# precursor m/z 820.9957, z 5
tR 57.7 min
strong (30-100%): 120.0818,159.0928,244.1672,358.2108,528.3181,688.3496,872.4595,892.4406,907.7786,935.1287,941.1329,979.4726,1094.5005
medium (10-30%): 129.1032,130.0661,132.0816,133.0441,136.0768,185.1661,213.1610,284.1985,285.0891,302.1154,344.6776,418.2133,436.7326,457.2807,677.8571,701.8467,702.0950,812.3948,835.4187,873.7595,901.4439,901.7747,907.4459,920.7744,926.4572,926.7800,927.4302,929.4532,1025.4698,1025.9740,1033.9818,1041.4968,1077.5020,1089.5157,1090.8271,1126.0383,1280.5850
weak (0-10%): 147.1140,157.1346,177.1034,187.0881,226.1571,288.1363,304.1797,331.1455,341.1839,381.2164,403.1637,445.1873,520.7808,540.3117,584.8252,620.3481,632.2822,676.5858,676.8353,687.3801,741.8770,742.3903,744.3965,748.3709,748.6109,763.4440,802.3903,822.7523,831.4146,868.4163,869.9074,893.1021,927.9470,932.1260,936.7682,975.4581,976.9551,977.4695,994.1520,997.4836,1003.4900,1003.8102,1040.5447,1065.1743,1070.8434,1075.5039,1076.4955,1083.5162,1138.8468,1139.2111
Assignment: FRHVFGQPAKADQC(cam)YEDVRVSQTTWDSGFC(cam)AVNPK (secure)
PTMs: carbamidomethylation on C14 and carbamidomethylation on C30
Elemental formula: C180H266N52O55S2
Monoisotopic mass: 4099.9058 Da
Precursor error: +8.9 ppm
Protein's organism: Homo sapiens
Precursor neutral mass: 4099.942 Da
Order not fixed by the main ion series: F1-R2, H3-V4, P8-A9, Q13-D17, V18-Q22
Ion assignments:
120.0818	F immonium
129.1032	y1-H2O
133.0441	C(cam) immonium
136.0768	Y immonium
147.1140	y1
159.0928	W immonium
226.1571	y2-H2O
244.1672	y2
288.1363	int TW
302.1154	int WD
304.1797	b2
331.1455	int C(cam)AV
341.1839	y3-NH3
344.6776	y6++
358.2108	y3
403.1637	int TWD
418.2133	y7++
436.7326	b7++
445.1873	int C(cam)AVN
457.2807	y4
520.7808	b9++
528.3181	y5
540.3117	b4
584.8252	b10++
620.3481	b11++
632.2822	y11-NH3++
677.8571	b12++
687.3801	b5
688.3496	y6
744.3965	b6
835.4187	y7
872.4595	b7
873.7595	b22+++
892.4406	y8
907.4459	b23+++
907.7786	b23+++ isotope
941.1329	b24+++
979.4726	y9
1025.4698	b17++
1025.9740	b17++ isotope
1040.5447	b9
1041.4968	b26+++
1075.5039	y19-NH3++
1076.4955	y10-H2O
1089.5157	b28+++
1094.5005	y10
1280.5850	y11

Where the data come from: Sample organism: Homo sapiens. The sample: extract: whole proteome; method: triplex SILAC (light/medium/heavy), basic reversed-phase fractionation, Q Exactive; silac mix: light DMSO, medium lenalidomide 1 uM, heavy lenalidomide 10 uM; fraction: 18. Enzyme used for proteolysis: trypsin. Which fragmentation method? HCD.